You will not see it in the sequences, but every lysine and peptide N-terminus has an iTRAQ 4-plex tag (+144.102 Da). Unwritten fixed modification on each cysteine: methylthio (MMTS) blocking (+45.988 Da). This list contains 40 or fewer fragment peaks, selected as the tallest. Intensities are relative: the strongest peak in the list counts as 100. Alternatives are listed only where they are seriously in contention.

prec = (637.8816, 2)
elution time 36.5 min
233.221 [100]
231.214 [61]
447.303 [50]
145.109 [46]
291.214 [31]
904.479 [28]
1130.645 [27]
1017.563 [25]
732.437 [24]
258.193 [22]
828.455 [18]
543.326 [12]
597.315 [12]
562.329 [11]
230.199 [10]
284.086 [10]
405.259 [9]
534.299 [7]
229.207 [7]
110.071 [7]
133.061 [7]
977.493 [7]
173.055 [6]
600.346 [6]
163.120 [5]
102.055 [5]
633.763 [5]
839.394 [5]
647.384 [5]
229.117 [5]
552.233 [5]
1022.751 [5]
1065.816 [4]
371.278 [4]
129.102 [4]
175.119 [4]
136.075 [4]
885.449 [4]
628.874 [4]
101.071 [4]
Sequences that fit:
  LIGDGIDGVK (confidence 95%)
Modifications: only the fixed ones | Elemental formula: C51[13C]6H99N13[15N]2O17 | Precursor error: +0.1 ppm | Share of listed intensity explained: 48% | Backbone bonds with an ion: 7 of 9 | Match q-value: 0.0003
Marked peaks: y3 447.30, intact tag 145.11, y1 291.21, y8 904.48, y9 1017.56, y6 732.44, b1 258.19, b7 828.46, b4 543.33, y4 562.33, a1 230.20, b5 600.35, b2 371.28, p-H2O++ 628.87

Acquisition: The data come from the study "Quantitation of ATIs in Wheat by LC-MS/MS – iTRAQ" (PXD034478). Species listed for the study: Triticum aestivum and Triticum turgidum subsp. durum. Sample details: material: wholemeal flour (grain); extract: total extractable protein (50% 1-propanol, Tris-HCl, DTT), tryptic peptides; itraq mix: control cultivar (114, 116) and ATI-silenced line (115, 117). Proteolysis: trypsin. Run on Q Exactive HF.